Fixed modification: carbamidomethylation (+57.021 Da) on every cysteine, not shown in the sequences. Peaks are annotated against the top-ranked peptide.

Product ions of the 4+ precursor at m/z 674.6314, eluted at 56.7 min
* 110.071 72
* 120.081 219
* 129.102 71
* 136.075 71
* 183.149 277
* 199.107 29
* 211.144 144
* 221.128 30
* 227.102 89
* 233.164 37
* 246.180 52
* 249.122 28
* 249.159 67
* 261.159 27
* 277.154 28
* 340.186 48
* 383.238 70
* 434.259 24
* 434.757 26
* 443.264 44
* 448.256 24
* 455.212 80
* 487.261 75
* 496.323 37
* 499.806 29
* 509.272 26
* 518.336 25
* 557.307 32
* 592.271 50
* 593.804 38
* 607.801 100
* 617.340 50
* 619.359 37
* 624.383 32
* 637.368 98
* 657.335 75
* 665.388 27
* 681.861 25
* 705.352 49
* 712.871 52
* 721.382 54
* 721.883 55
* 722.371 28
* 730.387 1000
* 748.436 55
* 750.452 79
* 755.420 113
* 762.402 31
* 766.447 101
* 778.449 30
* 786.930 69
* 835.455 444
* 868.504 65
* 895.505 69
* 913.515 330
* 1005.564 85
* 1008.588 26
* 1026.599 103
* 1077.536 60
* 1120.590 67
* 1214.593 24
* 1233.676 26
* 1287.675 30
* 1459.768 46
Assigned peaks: immonium H 110.071; immonium F 120.081; y(1)-H2O 129.102; immonium Y 136.075; internal-LP-CO 183.149; internal-PE-CO 199.107; internal-LP 211.144; internal-FT-CO 221.128; internal-PE 227.102; internal-LF-CO 233.164; y(2) 246.180; internal-FT 249.122; a(2) 249.159; internal-LF 261.159; b(2) 277.154; internal-LPE 340.186; y(3) 383.238; y(7)^2+ 434.757; b(7)-H2O^2+ 448.256; internal-PEID 455.212; y(12)^3+ 487.261; y(4) 496.323; internal-LFTF 509.272; b(4) 518.336; y(14)^3+ 557.307; internal-PEIDH 592.271; y(10)^2+ 617.340; y(5) 624.383; y(11)^2+ 681.861; internal-PEIDHI 705.352; y(12)-H2O^2+ 721.382; y(12)-H2O^2+ 13C 721.883; y(12)^2+ 730.387; b(6)-H2O 748.436; y(6) 755.420; b(6) 766.447; y(13)^2+ 786.930; y(14)^2+ 835.455; y(7) 868.504; b(7)-H2O 895.505; b(7) 913.515; y(8) 1005.564; b(8)-H2O 1008.588; b(8) 1026.599; y(9) 1120.590; y(10) 1233.676; y(12) 1459.768
Possible identities:
  YLKLFTFLPLPEIDHIMQLHVK - 0.99
Mods: none
Elemental formula: C131H203N29O30S
Calculated mass: 2694.4971 Da
From protein: Tyrosine--tRNA ligase, mitochondrial (YARS2, Q9Y2Z4)
Order not fixed by the main ion series: Y1-L2, K3-L4, F5-T6, V21-K22

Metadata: In terms of species, the sample is from Homo sapiens. The digesting enzyme was trypsin. Fragmentation method: HCD.